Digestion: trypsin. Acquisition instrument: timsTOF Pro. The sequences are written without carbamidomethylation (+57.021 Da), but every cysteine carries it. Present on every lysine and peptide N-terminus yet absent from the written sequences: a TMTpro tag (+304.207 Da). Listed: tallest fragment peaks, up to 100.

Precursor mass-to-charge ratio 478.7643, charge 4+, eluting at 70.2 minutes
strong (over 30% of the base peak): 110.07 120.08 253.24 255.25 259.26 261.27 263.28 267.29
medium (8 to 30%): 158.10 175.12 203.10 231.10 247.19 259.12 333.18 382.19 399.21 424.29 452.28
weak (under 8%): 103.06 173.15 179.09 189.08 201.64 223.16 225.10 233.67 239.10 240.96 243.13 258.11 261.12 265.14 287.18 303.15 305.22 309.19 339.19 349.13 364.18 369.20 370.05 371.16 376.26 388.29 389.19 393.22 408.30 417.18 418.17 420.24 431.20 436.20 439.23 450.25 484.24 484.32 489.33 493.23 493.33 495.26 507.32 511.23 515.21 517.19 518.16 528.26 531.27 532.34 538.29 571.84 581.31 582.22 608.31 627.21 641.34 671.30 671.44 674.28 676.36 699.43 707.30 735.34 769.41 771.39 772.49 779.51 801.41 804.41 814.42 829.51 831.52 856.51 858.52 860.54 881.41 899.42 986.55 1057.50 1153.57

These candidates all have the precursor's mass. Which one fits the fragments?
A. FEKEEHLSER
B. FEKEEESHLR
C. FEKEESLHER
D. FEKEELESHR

FEKEELESHR (D). Matched fragment ions of the b and y series: 6 for A, 6 for B, 6 for C and 8 for D.

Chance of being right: 0.99
Peak annotations:
m/z 110.07: immonium H
m/z 120.08: immonium F
m/z 175.12: y1
m/z 305.22: whole tag
m/z 382.19: y3-NH3
m/z 399.21: y3
m/z 424.29: a1
m/z 452.28: b1
m/z 507.32: b3 2+
m/z 511.23: y4-NH3
m/z 528.26: y4
m/z 571.84: b4 2+
m/z 641.34: y5
m/z 881.41: y7-H2O
m/z 899.42: y7